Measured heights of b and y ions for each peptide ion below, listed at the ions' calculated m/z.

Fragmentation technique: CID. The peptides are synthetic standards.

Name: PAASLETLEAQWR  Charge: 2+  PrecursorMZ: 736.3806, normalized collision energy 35
240.134 9 b3
327.166 7 b4
361.198 24 y2
401.714 1 y6++
440.250 14 b5
452.238 1 y7++
489.257 35 y3
516.759 1 y8++
560.294 68 y4
569.293 32 b6
573.301 1 y9++
616.817 1 y10++
652.336 17 y11++
670.341 16 b7
687.854 2 y12++
689.337 88 y5
783.425 19 b8
802.421 45 y6
903.468 94 y7
912.467 31 b9
983.504 20 b10
1032.511 100 y8
1111.563 25 b11
1145.595 29 y9
1232.627 29 y10
1297.642 11 b12
1303.664 26 y11
1374.701 4 y12

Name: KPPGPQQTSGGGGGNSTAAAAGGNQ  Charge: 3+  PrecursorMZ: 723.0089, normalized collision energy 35
226.155 5 b2
239.145 1 b5++
261.119 4 y2
303.174 1 b6++
318.141 2 y3
323.208 1 b3
367.203 1 b7++
375.162 15 y4
380.229 1 b4
417.727 3 b8++
446.199 20 y5
461.243 4 b9++
477.282 2 b5
489.754 1 b10++
517.237 16 y6
518.265 10 b11++
546.775 3 b12++
575.286 5 b13++
588.274 12 y7
603.797 7 b14++
605.341 9 b6
659.311 14 y8
660.818 16 b15++
704.334 17 b16++
733.399 4 b7
754.858 15 b17++
760.358 4 y9
790.377 12 b18++
825.895 40 b19++
834.447 5 b8
847.390 4 y10
861.414 91 b20++
896.932 100 b21++
921.479 3 b9
925.443 27 b22++
953.954 37 b23++
961.433 3 y11
978.500 1 b10
1010.975 91 b24++
1018.455 2 y12
1035.522 2 b11
1075.476 1 y13
1092.543 3 b12
1132.498 1 y14
1149.565 1 b13
1189.519 1 y15
1206.586 1 b14
1246.541 2 y16
1320.629 1 b15
1333.573 1 y17
1407.661 1 b16
1434.620 1 y18
1508.709 1 b17
1579.746 1 b18
1650.783 1 b19
1721.820 1 b20

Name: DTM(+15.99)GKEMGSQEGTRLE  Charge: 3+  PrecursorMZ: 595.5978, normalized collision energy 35
209.126 1 y3++
217.082 8 b2
261.145 12 y2
275.121 1 b5++
288.161 2 y5++
352.682 2 y6++
364.117 2 b3
405.162 5 b7++
416.712 9 y7++
417.246 18 y3
421.139 5 b4
433.673 6 b8++
460.228 4 y8++
477.189 10 b9++
488.738 8 y9++
518.293 30 y4
541.218 37 b10++
549.234 9 b5
554.259 19 y10++
575.315 100 y5
605.739 20 b11++
634.250 10 b12++
678.276 7 b6
684.774 11 b13++
704.357 43 y6
762.825 28 b14++
784.856 80 y14++
809.317 17 b7
819.367 42 b15++
832.416 14 y7
835.380 2 y15++
866.338 8 b8
919.448 2 y8
953.370 11 b9
976.469 2 y9
1081.429 1 b10
1210.471 1 b11

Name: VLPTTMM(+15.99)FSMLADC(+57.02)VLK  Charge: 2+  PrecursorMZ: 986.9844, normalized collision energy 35
359.265 1 y3
411.260 1 b4
475.246 1 y8++
512.308 1 b5
519.296 2 y4
592.296 1 y10++
634.323 5 y5
643.348 1 b6
665.814 1 y11++
705.360 6 y6
731.334 1 y12++
781.858 1 y13++
790.384 2 b7
818.444 4 y7
832.382 1 y14++
880.908 100 y15++
937.450 4 y16++
937.452 4 b8
949.485 3 y8
1024.484 1 b9
1036.517 6 y9
1155.525 2 b10
1183.585 4 y10
1268.609 4 b11
1330.620 5 y11
1339.646 5 b12
1454.673 1 b13
1461.661 3 y12
1562.708 2 y13
1614.703 1 b14
1663.756 1 y14
1713.772 1 b15
1760.809 2 y15
1826.856 2 b16

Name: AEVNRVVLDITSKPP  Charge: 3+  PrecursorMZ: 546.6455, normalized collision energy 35
171.113 1 y3++
201.087 4 b2
213.123 24 y2
265.153 2 y5++
300.155 2 b3
321.695 3 y6++
335.188 2 b6++
341.218 14 y3
379.208 4 y7++
384.722 8 b7++
414.198 3 b4
428.250 25 y4
435.750 7 y8++
441.264 16 b8++
485.284 10 y9++
498.777 57 b9++
529.298 99 y5
534.819 23 y10++
555.319 11 b10++
570.299 2 b5
605.843 42 b11++
642.382 7 y6
649.359 12 b12++
669.368 6 b6
713.407 100 b13++
719.425 14 y13++
757.409 9 y7
768.436 10 b7
870.493 5 y8
881.520 8 b8
969.562 1 y9
996.547 10 b9
1109.631 2 b10
1210.679 2 b11
1297.711 1 b12

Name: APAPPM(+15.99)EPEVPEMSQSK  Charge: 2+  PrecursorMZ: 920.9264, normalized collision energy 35
337.187 1 b4
362.203 1 y3
434.240 1 b5
449.235 2 y4
453.223 1 y8++
566.271 1 y10++
580.276 3 y5
581.275 2 b6
704.310 1 y12++
709.319 1 y6
710.318 4 b7
752.837 2 y13++
801.363 100 y14++
806.371 14 y7
807.371 6 b8
836.881 6 y15++
885.408 2 y16++
905.440 2 y8
936.413 1 b9
1034.482 1 y9
1035.482 10 b10
1131.535 11 y10
1132.534 9 b11
1260.578 1 y11
1261.577 3 b12
1392.617 1 b13
1407.613 1 y12
1479.649 1 b14
1504.666 3 y13
1601.719 1 y14
1607.708 1 b15
1672.756 1 y15
1694.740 1 b16

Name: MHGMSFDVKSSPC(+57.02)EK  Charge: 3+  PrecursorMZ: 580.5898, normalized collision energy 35
218.597 1 y3++
229.088 1 b4++
267.123 1 y4++
269.107 18 b2
276.155 1 y2
326.128 2 b3
346.138 1 b6++
354.155 1 y6++
403.652 1 b7++
418.203 6 y7++
436.186 1 y3
453.186 1 b8++
457.169 1 b4
467.737 68 y8++
517.233 1 b9++
525.250 1 y9++
533.239 4 y4
544.201 1 b5
598.784 1 y10++
604.265 1 b11++
620.271 4 y5
642.300 4 y11++
691.269 1 b6
707.303 32 y6
732.807 1 b13++
736.331 100 y13++
797.328 1 b14++
804.861 16 y14++
806.296 33 b7
835.398 4 y7
905.364 6 b8
934.466 2 y8
1033.459 1 b9
1049.493 1 y9
1196.562 1 y10
1207.523 1 b11
1283.594 1 y11
1414.634 1 y12

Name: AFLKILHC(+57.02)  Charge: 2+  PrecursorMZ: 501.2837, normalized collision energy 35
179.048 43 y1
219.113 44 b2
287.192 7 b5++
316.107 59 y2
332.197 14 b3
335.689 6 y5++
392.231 79 y6++
412.263 27 b7++
429.191 31 y3
460.292 8 b4
465.765 52 y7++
542.276 66 y4
573.376 22 b5
670.370 89 y5
686.460 45 b6
783.455 82 y6
823.519 100 b7
930.523 1 y7

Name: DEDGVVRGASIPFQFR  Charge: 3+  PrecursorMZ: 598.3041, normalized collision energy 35
175.119 1 y1
245.077 5 b2
299.161 1 y4++
322.187 1 y2
347.687 1 y5++
360.104 2 b3
386.185 1 b7++
414.696 1 b8++
417.125 1 b4
447.745 1 y7++
450.215 9 b9++
450.246 9 y3
483.264 1 y8++
493.731 4 b10++
511.775 1 y9++
516.194 5 b5
589.825 1 y10++
597.314 1 y4
598.799 1 b12++
615.262 1 b6
639.359 14 y11++
672.333 1 b13++
688.893 2 y12++
694.367 100 y5
717.404 6 y13++
736.362 1 b14++
771.363 2 b7
774.918 45 y14++
807.451 2 y6
809.897 1 b15++
828.385 1 b8
839.439 1 y15++
894.483 5 y7
899.422 3 b9
965.520 1 y8
986.454 7 b10
1022.542 1 y9
1099.538 19 b11

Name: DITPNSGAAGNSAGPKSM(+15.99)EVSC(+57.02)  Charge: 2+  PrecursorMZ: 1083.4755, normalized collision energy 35
330.166 1 b3
365.149 1 y3
427.219 1 b4
494.192 1 y4
541.262 1 b5
628.294 1 b6
641.227 1 y5
670.284 1 y13++
685.315 1 b7
705.803 1 y14++
728.259 2 y6
741.322 1 y15++
756.352 2 b8
763.366 1 b17++
813.348 1 y17++
827.389 4 b9
836.883 3 b18++
856.354 1 y7
870.370 1 y18++
884.411 2 b10
901.405 3 b19++
918.896 100 y19++
950.939 12 b20++
953.407 7 y8
969.420 41 y20++
994.455 8 b21++
998.454 2 b11
1010.428 14 y9
1025.962 1 y21++
1085.486 1 b12
1156.523 4 b13
1168.497 5 y11
1213.544 2 b14
1282.540 2 y12
1339.562 10 y13
1410.599 8 y14
1438.692 2 b16
1481.636 2 y15
1525.724 1 b17
1538.657 3 y16
1625.689 3 y17
1672.760 2 b18
1739.732 1 y18
1801.802 1 b19
1836.785 2 y19
1900.870 1 b20
1937.833 1 y20
1987.903 1 b21

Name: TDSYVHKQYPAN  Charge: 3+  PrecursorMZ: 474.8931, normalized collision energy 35
133.061 1 y1
204.098 1 y2
217.082 14 b2
301.151 3 y3
304.114 2 b3
352.156 1 b6++
416.203 1 b7++
429.217 3 y7++
464.214 1 y4
467.177 1 b4
478.751 1 y8++
480.233 1 b8++
560.283 5 y9++
561.764 2 b9++
566.246 1 b5
592.273 1 y5
603.799 100 y10++
610.291 1 b10++
645.809 20 b11++
661.312 38 y11++
703.305 1 b6
720.367 1 y6
831.400 1 b7
857.426 1 y7
956.495 1 y8
959.458 1 b8
1122.521 1 b9

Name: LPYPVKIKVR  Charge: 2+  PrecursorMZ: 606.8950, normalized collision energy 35
175.119 1 y1
211.144 6 b2
274.187 2 y2
322.234 2 y5++
371.769 2 y6++
374.207 9 b3
402.282 7 y3
406.257 1 b7++
420.295 53 y7++
470.305 1 b8++
471.260 1 b4
501.827 86 y8++
515.366 12 y4
550.353 78 y9++
570.329 3 b5
643.461 15 y5
698.424 2 b6
742.530 8 y6
811.508 2 b7
839.583 100 y7
939.603 1 b8
1002.646 23 y8
1038.671 4 b9
1099.699 2 y9

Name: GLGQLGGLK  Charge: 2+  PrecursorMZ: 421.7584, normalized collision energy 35
147.113 3 y1
171.113 21 b2
228.134 3 b3
260.197 1 y2
317.218 3 y3
336.706 8 y7++
356.193 6 b4
374.240 15 y4
393.248 3 y8++
469.277 8 b5
487.324 15 y5
526.298 2 b6
583.320 1 b7
615.382 6 y6
672.404 100 y7
696.404 5 b8

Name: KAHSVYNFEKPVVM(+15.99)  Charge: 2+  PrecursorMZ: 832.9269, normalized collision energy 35
265.122 7 y2
337.198 4 b3
364.190 1 y3
424.230 9 b4
461.243 34 y4
474.240 1 b8++
490.250 1 y8++
523.299 14 b5
589.338 12 y5
602.809 3 b10++
621.315 2 y10++
651.336 5 b11++
664.831 1 y11++
686.362 14 b6
700.870 19 b12++
718.380 8 y6
733.361 46 y12++
750.404 100 b13++
768.879 26 y13++
800.405 94 b7
865.449 9 y7
947.473 13 b8
979.492 15 y8
1076.516 30 b9
1142.555 29 y9
1204.611 53 b10
1241.623 8 y10
1301.664 2 b11
1328.656 12 y11
1400.732 9 b12
1465.714 2 y12
1499.801 3 b13
1536.752 1 y13